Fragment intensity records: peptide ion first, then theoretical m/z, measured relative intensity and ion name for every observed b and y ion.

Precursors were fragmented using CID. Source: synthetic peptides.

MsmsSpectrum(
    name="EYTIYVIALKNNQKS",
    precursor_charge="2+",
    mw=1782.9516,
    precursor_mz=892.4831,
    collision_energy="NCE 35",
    mz=[293.113,362.203,394.161,416.238,451.756,476.246,507.245,508.298,557.833,590.289,639.364,670.308,695.906,711.885,718.384,746.430,769.377,775.914,827.962,831.468,839.962,882.461,902.505,953.498,1015.589,1066.582,1114.658,1194.677,1277.721,1308.720,1390.805,1422.763,1491.853,1550.821],
    intensity=[3,2,7,2,1,6,8,3,4,39,16,11,13,4,60,25,26,11,13,75,9,3,56,22,100,17,58,1,51,8,5,7,3,21],
    annotation=["b2+","y3+","b3+","y7++","y8++","y4+","b4+","y9++","y10++","y5+","y11++","b5+","y12++","b12++","y6+","y13++","b6+","b13++","y14++","y7+","b14++","b7+","y8+","b8+","y9+","b9+","y10+","b10+","y11+","b11+","y12+","b12+","y13+","b13+"]
)

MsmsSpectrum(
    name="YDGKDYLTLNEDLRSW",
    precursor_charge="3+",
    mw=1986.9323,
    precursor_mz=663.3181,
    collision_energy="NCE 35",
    mz=[205.097,279.098,281.161,290.124,292.129,336.119,338.674,371.656,403.196,428.198,448.230,460.217,464.214,478.722,516.759,535.264,561.314,567.283,579.241,592.285,623.825,656.806,676.341,714.320,742.304,770.862,805.384,848.912,855.388,855.428,892.429,912.942,919.427,956.436,1032.511,1069.520,1133.559,1183.563,1246.643,1312.606,1409.706,1427.633,1540.717],
    intensity=[6,5,1,1,20,1,1,1,2,1,28,18,6,6,16,17,38,10,6,21,5,1,39,23,7,8,27,100,29,29,58,3,42,20,4,14,2,2,1,1,1,1,1],
    annotation=["y1+","b2+","y4++","b5++","y2+","b3+","y5++","b6++","y6++","b7++","y3+","y7++","b4+","b8++","y8++","b9++","y4+","y9++","b5+","b10++","y10++","b11++","y5+","b12++","b6+","b13++","y6+","b14++","b7+","y14++","b15++","y15++","y7+","b8+","y8+","b9+","y9+","b10+","y10+","b11+","y11+","b12+","b13+"]
)

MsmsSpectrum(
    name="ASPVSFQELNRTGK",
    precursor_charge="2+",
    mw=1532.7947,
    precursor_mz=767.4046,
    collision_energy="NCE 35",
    mz=[256.129,305.182,355.198,409.230,442.230,461.283,473.259,546.793,575.326,589.298,590.309,615.317,639.844,665.841,688.370,688.410,694.352,717.357,731.886,817.453,846.399,945.511,959.483,1073.526,1092.580,1179.612,1229.627,1278.680,1330.675,1375.733,1387.696],
    intensity=[1,2,1,1,1,3,1,1,7,1,12,1,1,1,100,100,1,1,6,9,2,9,2,1,8,14,5,1,4,1,2],
    annotation=["b3+","y3+","b4+","y7++","b5+","y4+","y8++","y9++","y5+","b6+","y10++","b11++","y11++","b12++","y12++","y6+","b13++","b7+","y13++","y7+","b8+","y8+","b9+","b10+","y9+","y10+","b11+","y11+","b12+","y12+","b13+"]
)

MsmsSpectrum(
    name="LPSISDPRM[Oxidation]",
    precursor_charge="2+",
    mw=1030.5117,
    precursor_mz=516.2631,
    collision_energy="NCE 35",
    mz=[166.053,211.144,298.176,311.137,322.154,411.195,411.260,419.207,433.740,459.721,498.292,534.234,613.319,621.266,710.372,734.350,821.382,866.473,918.435],
    intensity=[3,3,4,1,1,5,5,100,2,29,6,2,69,11,1,3,10,2,1],
    annotation=["y1+","b2+","b3+","y5++","y2+","y7++","b4+","y3+","b8++","y8++","b5+","y4+","b6+","y5+","b7+","y6+","y7+","b8+","y8+"]
)

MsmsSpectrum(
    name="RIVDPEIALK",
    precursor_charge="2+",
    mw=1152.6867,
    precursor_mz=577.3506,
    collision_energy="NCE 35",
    mz=[260.197,270.192,287.184,291.174,331.234,335.710,355.695,369.261,393.224,412.237,444.318,447.756,484.288,499.300,504.298,581.341,670.413,710.383,785.440,823.467,884.509,894.504,997.593,1007.588],
    intensity=[6,1,1,1,6,1,1,1,1,12,14,8,100,1,1,1,75,28,1,10,1,23,2,16],
    annotation=["y2+","b2+","y5++","b5++","y3+","y6++","b6++","b3+","y7++","b7++","y4+","b8++","b4+","y9++","b9++","b5+","y6+","b6+","y7+","b7+","y8+","b8+","y9+","b9+"]
)

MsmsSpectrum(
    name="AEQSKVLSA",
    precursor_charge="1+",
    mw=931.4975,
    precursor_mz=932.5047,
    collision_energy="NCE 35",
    mz=[329.146,416.178,517.334,544.273,604.366,643.341,732.425,756.425,843.457,861.468],
    intensity=[4,10,4,20,6,73,8,100,60,1],
    annotation=["b3+","b4+","y5+","b5+","y6+","b6+","y7+","b7+","b8+","y8+"]
)

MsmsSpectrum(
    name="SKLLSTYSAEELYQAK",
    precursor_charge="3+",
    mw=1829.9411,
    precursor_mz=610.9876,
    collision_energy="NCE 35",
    mz=[216.134,218.150,255.140,265.171,311.682,329.218,346.208,376.203,397.226,440.724,440.742,442.302,476.243,476.261,509.272,519.759,529.334,540.782,601.290,605.304,622.356,630.382,651.814,661.846,695.330,743.377,751.398,793.445,807.406,808.414,842.925,872.462,880.441,880.477,951.478,951.515,1038.510,1080.557,1201.573,1209.600,1322.684,1485.747],
    intensity=[4,8,1,1,3,7,20,2,1,11,11,20,13,13,100,9,5,24,17,3,36,8,5,25,9,16,40,12,23,7,18,2,28,28,16,16,4,6,1,7,1,1],
    annotation=["b2+","y2+","y4++","b5++","y5++","b3+","y3+","y6++","b7++","y7++","b8++","b4+","y8++","b9++","y4+","y9++","b5+","b10++","y10++","b11++","y5+","b6+","y11++","b12++","y12++","b13++","y6+","b7+","b14++","y14++","b15++","y15++","y7+","b8+","y8+","b9+","y9+","b10+","y10+","b11+","b12+","b13+"]
)

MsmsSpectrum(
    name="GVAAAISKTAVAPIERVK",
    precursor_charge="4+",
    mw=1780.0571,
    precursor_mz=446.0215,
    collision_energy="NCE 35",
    mz=[147.113,157.097,201.645,215.475,228.134,246.181,271.504,299.171,304.527,322.708,328.206,349.713,361.889,370.208,371.235,400.237,402.282,404.587,406.753,433.598,435.756,456.287,471.293,483.293,485.290,491.806,512.635,518.651,520.809,531.325,542.330,545.658,570.325,575.352,606.377,625.877,644.409,649.893,690.398,698.420,706.435,741.462,741.954,777.472,799.467,812.499,870.504,969.573,1040.610],
    intensity=[1,2,1,1,1,1,1,1,1,1,1,1,1,1,1,1,1,1,1,1,1,1,1,1,1,1,1,6,1,1,100,1,1,1,1,1,1,1,1,1,1,1,1,1,1,1,1,1,1],
    annotation=["y1+","b2+","y3++","y5+++","b3+","y2+","y7+++","b4+","y8+++","y5++","y9+++","b8++","y10+++","b5+","y6++","b9++","y3+","y11+++","y7++","y12+++","b10++","y8++","y13+++","b6+","b11++","y9++","b16+++","y15+++","b12++","y4+","y10++","b17+++","b7+","y17+++","y11++","b14++","y5+","y12++","b15++","b8+","y13++","y6+","y14++","y15++","b9+","y7+","b10+","b11+","b12+"]
)

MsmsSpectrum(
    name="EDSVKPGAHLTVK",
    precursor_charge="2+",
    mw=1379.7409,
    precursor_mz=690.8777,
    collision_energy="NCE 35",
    mz=[245.077,246.181,332.109,347.229,357.177,363.219,411.745,431.177,460.313,461.225,475.793,517.767,525.327,559.272,568.843,597.372,617.825,626.356,656.325,668.409,713.346,725.430,784.384,822.483,921.442,950.578,1034.526,1049.647,1135.574,1136.679,1234.643,1251.706],
    intensity=[1,2,4,4,1,1,1,4,3,1,11,2,2,19,23,3,8,13,1,2,1,3,1,100,2,15,4,1,2,2,3,1],
    annotation=["b2+","y2+","b3+","y3+","b7++","y7++","y8++","b4+","y4+","b9++","y9++","b10++","y10++","b5+","y11++","y5+","b12++","y12++","b6+","y6+","b7+","y7+","b8+","y8+","b9+","y9+","b10+","y10+","b11+","y11+","b12+","y12+"]
)

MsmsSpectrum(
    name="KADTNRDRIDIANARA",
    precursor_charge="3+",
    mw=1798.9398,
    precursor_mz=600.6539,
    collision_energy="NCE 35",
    mz=[200.139,216.122,246.156,308.182,315.166,317.193,401.196,416.214,422.238,431.236,479.247,500.288,502.273,530.257,535.789,557.802,593.302,615.357,635.852,649.844,685.363,686.358,692.874,730.384,742.384,743.398,777.903,800.911,801.385,836.430,843.468,855.953,957.486,999.569,1070.570,1114.596,1185.597],
    intensity=[1,1,1,1,7,2,2,2,2,7,17,61,21,5,11,44,82,100,2,4,13,10,3,19,14,22,14,7,41,15,15,14,3,1,1,1,1],
    annotation=["b2+","y4++","y2+","y6++","b3+","y3+","b7++","b4+","y8++","y4+","b8++","y9++","y5+","b5+","b9++","y10++","b10++","y6+","y11++","b11++","b12++","b6+","y12++","y7+","b13++","y13++","b14++","y14++","b7+","y15++","y8+","b15++","b8+","y9+","b9+","y10+","b10+"]
)